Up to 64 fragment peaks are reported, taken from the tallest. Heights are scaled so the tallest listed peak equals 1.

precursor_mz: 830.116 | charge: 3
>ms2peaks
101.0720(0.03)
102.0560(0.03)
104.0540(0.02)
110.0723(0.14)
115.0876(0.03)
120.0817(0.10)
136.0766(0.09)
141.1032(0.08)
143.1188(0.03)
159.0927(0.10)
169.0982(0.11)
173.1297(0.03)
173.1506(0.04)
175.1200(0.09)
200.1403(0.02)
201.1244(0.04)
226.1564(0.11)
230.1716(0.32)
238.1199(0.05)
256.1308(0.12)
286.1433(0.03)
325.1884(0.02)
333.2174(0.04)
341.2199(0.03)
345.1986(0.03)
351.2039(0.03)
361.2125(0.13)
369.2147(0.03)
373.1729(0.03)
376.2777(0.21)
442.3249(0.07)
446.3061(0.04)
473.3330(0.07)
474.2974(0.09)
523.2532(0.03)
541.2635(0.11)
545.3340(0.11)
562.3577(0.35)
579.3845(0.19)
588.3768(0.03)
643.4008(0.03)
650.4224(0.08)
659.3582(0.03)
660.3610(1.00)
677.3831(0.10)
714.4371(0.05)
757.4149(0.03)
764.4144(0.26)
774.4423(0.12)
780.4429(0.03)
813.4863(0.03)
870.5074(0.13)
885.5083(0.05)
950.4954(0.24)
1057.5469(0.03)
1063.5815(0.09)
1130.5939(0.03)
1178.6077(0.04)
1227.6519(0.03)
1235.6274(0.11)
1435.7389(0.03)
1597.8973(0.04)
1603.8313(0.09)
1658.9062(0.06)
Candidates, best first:
  MLADPK[TMT6plex]PASLGDIWSDWK[TMT6plex], probability 99%
PTMs: a TMT 6/10/11-plex tag on K6 and a TMT 6/10/11-plex tag on K18
Formula: C109[13C]8H180N24[15N]2O31S
Monoisotopic mass: 2487.3238 Da
Matched intensity: 62%
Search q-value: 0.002
Source protein: Hypothetical lipoprotein (H16_B2304, Q0JYT8)
Residues: 46-63
Taxon: Cupriavidus necator
Precursor neutral mass: 2487.326 Da
Residues the ladder does not order: M1-K6, P7-A8, S9-L10
Fragment assignments:
- 376.2777: y1
- 562.3577: y2
- 677.3831: y3
- 764.4144: y4
- 950.4954: y5
- 1063.5815: y6
- 1178.6077: y7
- 1235.6274: y8
- 1435.7389: y10
- 1603.8313: y12
- 885.5083: b6
- 545.3340: y2-NH3
- 660.3610: y3-NH3
- 141.1032: internal-PA-CO
- 169.0982: internal-PA
- 173.1297: internal-SL-CO
- 201.1244: internal-SL
- 238.1199: internal-PAS-H2O
- 256.1308: internal-PAS
- 369.2147: internal-PASL
- 373.1729: internal-SLGD
- 541.2635: internal-PASLGD
- 104.0540: immonium M
- 159.0927: immonium W
- 230.1716: whole tag

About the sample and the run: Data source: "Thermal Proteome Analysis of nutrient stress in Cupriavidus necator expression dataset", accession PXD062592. The sample comes from Cupriavidus necator H16. Conditions of this sample: strain: H16; material: cells. The digest was prepared with trypsin. Instrument of acquisition: Q Exactive. Where isotope peaks gave a fragment's charge, it was converted to its singly charged m/z.